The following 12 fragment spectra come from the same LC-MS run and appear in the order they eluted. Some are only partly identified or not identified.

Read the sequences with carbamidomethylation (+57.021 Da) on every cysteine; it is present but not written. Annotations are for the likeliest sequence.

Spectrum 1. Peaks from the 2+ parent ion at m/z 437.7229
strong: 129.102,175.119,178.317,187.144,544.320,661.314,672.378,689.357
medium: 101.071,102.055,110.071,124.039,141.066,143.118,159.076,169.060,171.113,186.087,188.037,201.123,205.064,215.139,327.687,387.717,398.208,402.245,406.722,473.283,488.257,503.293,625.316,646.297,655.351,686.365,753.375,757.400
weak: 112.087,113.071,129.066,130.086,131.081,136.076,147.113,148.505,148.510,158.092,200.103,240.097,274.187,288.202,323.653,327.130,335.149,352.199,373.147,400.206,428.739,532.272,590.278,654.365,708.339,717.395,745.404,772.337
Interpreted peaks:
- 175.119: y1 +R
- 288.202: y2 +L
- 402.245: y3 +N
- 503.293: y4 +T
- 689.357: y6 +GE
- 186.087: b2 +GQ
- 400.206: y7-H2O++
- 169.060: b2-NH3
- 158.092: a2
- 101.071: immonium Q
- 102.055: immonium E
- 112.087: immonium R-NH3
Best candidate: GQGETNLR, probability 80%

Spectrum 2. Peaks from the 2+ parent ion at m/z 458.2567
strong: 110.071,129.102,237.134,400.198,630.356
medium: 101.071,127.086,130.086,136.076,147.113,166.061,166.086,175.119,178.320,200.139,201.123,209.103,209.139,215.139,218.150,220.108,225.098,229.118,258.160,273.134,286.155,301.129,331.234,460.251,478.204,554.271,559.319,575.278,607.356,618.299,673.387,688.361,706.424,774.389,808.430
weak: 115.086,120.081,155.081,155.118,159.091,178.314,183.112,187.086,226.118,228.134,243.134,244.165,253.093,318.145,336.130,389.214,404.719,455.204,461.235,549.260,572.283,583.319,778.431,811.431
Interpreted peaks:
- 147.113: y1 +K
- 389.214: y3 +NQ
- 460.251: y4 +A
- 559.319: y5 +V
- 630.356: y6 +A
- 286.155: b2 +VW
- 129.102: y1-H2O
- 130.086: y1-NH3
- 258.160: a2
- 101.071: immonium Q
- 159.091: immonium W
Best candidate: VWAVANQK, probability 90%
Modified residues: none
Monoisotopic mass: 914.4974 Da
Explained intensity: 18%
Order not fixed by the main ion series: V1-W2, N6-Q7
Looks chimeric with: NLLNAGADK, 2+, precursor 458.25. Ions: b2 228.134, y5 461.235, y6 575.278, b6 583.319, y7 688.361

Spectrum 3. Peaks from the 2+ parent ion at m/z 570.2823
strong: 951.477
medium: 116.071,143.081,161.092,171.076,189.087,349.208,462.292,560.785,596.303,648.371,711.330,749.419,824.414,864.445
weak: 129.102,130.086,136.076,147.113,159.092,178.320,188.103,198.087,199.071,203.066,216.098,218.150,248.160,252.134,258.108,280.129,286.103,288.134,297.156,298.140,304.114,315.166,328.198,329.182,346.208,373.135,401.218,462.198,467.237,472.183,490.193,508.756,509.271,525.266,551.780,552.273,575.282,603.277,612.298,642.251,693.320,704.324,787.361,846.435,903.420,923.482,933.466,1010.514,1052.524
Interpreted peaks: none made
Best candidate: not identified

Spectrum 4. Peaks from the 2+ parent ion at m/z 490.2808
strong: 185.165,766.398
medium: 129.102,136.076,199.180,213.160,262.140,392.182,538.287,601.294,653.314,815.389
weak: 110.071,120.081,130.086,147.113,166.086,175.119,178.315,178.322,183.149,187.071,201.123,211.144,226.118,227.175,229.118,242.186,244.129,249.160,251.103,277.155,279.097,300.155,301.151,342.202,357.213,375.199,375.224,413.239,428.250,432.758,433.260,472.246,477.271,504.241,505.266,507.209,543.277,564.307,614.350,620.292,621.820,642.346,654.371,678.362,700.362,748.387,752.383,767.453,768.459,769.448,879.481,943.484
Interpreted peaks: none made
Best candidate: no confident match
Some peaks fit a peptide that may have been co-isolated: VIIDYLDK, 2+, precursor 489.78. Ions: y1 147.113, b2 213.160, y2 262.140, y3 375.224, y4 538.287, y5 653.314, y6 766.398, y7 879.481

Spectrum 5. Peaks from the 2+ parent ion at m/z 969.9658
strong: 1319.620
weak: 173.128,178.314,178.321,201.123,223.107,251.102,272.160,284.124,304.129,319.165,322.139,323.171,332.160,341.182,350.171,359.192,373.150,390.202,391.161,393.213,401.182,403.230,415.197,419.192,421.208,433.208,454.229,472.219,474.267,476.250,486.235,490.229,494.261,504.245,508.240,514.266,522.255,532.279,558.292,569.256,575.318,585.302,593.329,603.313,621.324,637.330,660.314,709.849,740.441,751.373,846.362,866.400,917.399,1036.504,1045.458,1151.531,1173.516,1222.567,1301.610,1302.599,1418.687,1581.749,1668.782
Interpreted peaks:
- 532.279: y5
- 514.266: y5-H2O
Best candidate: GLMM[+15.9949]LTQNTAQAMGVSNR, probability 25%; or GLMMLTQNTAQAM[+15.9949]GVSNR, probability 20%; or GLM[+15.9949]MLTQNTAQAMGVSNR, probability 15%; or FDQLEETATLHERHGR, probability 10%
Looks chimeric with: SIASYVPADGIDNYAQGAK, 2+, precursor 970.47. Ions: b2 201.123, b3 272.160, b4 359.192, y4 403.230, y5 474.267, b5 522.255, b6 621.324, y6 637.330, y7 751.373, y8 866.400, y10 1036.504, y11 1151.531, y12 1222.567, y13 1319.620, y14 1418.687, y15 1581.749, y16 1668.782

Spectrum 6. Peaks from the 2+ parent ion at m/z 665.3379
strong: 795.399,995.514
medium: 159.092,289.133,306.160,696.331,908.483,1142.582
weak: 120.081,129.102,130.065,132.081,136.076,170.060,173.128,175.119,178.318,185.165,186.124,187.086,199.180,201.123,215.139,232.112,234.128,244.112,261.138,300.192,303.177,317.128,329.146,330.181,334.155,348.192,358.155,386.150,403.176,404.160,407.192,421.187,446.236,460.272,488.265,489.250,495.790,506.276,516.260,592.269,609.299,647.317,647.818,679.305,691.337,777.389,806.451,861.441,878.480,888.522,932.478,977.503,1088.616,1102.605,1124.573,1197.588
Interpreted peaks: none made
Best candidate: no peptide assigned

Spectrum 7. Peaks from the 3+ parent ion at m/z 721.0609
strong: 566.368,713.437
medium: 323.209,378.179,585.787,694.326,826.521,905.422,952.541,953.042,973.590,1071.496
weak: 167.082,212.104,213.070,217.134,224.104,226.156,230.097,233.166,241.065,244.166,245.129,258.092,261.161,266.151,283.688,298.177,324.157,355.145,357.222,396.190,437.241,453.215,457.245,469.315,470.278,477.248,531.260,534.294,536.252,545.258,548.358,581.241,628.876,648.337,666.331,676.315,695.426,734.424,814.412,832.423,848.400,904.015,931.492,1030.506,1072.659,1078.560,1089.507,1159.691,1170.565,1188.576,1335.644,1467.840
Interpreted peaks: none made
Best candidate: unassigned

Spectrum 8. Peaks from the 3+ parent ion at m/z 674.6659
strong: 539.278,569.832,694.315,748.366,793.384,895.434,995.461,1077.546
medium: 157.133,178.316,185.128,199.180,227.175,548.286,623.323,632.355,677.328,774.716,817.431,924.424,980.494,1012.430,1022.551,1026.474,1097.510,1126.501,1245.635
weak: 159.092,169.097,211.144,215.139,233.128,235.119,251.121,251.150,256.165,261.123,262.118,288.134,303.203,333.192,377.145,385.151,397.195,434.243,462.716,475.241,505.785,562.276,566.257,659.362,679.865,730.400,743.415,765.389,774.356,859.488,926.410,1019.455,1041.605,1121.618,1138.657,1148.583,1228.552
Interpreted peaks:
- 475.241: y3 +HYR
- 659.362: y5 +AL
- 730.400: y6 +A
- 817.431: y7 +S
- 980.494: y8 +Y
- 1077.546: y9 +P
- 539.278: y9++
- 1148.583: y10 +A
- 1245.635: y11 +P
- 623.323: y11++
- 679.865: y12++ +L
- 262.118: b2 +FN
- 377.145: b3 +D
- 256.165: int(AAL)
- 159.092: immonium W
Best candidate: FNDTWLPAPYSAALHYR, probability 98%
Modified residues: none
Monoisotopic mass: 2020.9795 Da
Explained intensity: 23%
Order not fixed by the main ion series: F1-N2, T4-W5, A13-L14, H15-R17
Looks chimeric with: LHEGEQVMAMFAENMGVK, 3+, precursor 674.31. Ions: b2 251.150, y3 303.203, y4 434.243, y5 548.286, b5 566.257, y6 677.328, b6 694.315, y7 748.366, b7 793.384, y8 895.434, b8 924.424, b9 995.461, y9 1026.474, y10 1097.510, b10 1126.501, y11 1228.552

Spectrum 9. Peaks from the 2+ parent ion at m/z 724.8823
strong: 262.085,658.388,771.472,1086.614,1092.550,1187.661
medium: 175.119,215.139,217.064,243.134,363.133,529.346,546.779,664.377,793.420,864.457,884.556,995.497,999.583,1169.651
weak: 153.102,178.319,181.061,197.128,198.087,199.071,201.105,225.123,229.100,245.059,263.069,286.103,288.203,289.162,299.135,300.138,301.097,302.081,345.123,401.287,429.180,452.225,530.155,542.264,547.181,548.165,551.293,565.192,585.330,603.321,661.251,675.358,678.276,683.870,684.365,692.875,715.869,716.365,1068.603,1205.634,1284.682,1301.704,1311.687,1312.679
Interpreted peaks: none made
Best candidate: no reliable match
Some peaks fit a peptide that may have been co-isolated: M[+15.9949]NTSDLLEQLLR, 2+, precursor 724.88. Ions: y1 175.119, b2 262.085, y2 288.203, b3 363.133, y3 401.287, y4 529.346, b5 565.192, y5 658.388, b6 678.276, y6 771.472, y7 884.556, y8 999.583, y9 1086.614, y10 1187.661, y11 1301.704

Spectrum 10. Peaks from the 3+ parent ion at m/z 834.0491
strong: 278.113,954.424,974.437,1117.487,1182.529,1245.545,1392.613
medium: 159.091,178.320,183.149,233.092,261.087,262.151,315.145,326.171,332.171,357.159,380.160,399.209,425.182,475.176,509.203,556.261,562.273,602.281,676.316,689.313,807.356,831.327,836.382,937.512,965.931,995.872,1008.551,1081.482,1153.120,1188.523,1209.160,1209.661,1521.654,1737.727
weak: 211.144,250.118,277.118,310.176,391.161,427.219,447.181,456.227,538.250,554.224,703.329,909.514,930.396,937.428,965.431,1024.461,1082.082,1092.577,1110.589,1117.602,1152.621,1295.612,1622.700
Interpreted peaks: none made
Best candidate: no confident match
Some peaks fit a peptide that may have been co-isolated: YNFEPLDTEFGAYFMNYHSR, 3+, precursor 834.37. Ions: y2 262.151, b2 278.113, y3 399.209, b3 425.182, b4 554.224, y4 562.273, y5 676.316, y6 807.356, y7 954.424, y8 1117.487, y9 1188.523, y10 1245.545, y11 1392.613, y12 1521.654, y13 1622.700, y14 1737.727

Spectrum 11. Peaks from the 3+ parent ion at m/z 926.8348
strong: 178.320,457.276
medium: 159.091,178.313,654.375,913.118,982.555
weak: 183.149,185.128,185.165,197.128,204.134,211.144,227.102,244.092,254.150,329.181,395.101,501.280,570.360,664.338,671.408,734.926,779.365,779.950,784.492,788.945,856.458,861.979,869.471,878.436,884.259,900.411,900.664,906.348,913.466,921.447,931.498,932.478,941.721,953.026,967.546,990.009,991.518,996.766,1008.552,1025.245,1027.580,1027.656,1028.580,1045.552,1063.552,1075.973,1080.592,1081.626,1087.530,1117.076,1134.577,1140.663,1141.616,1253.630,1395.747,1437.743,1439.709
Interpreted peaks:
- 204.134: y2 +GK
- 457.276: y5 +PGV
- 570.360: y6 +L
- 671.408: y7 +T
- 784.492: y8 +I
- 1027.580: y11 +GGE
- 1141.616: y12 +N
- 185.128: b2 +AL
- 654.375: b6
- 869.471: b8 +SQ
- 982.555: b9 +I
- 1081.626: b10 +V
- 1395.747: b13 +ADQ
- 1253.630: y13-NH3
- 244.092: int(GGE)
- 254.150: int(PGV)
- 329.181: int(QLS)
- 1028.580: y11 13C
Best candidate: ALLDQLSQIVADQLENGGEITLPGVGK, probability 99%
Modified residues: none
Monoisotopic mass: 2777.4811 Da
Explained intensity: 35%
Order not fixed by the main ion series: A1-L2, L3-L6, S7-Q8, A11-Q13, L14-E15, G17-E19, P23-V25, G26-K27

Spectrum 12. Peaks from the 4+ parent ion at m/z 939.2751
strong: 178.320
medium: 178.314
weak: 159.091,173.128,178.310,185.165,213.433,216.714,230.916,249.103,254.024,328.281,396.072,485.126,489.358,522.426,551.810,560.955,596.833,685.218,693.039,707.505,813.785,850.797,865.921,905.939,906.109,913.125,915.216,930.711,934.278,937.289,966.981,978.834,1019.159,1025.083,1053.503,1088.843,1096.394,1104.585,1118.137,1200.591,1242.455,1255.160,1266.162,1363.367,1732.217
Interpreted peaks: none made
Best candidate: not identified

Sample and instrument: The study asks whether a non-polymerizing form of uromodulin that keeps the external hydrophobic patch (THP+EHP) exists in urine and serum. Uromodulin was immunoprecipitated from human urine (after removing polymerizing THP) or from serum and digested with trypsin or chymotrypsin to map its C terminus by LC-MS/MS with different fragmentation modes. Sample conditions: organism: Homo sapiens; method: Orbitrap Fusion Lumos, trypsin digest, EThcD. Digestion of the proteins employed trypsin. For these spectra the fragmentation method was HCD.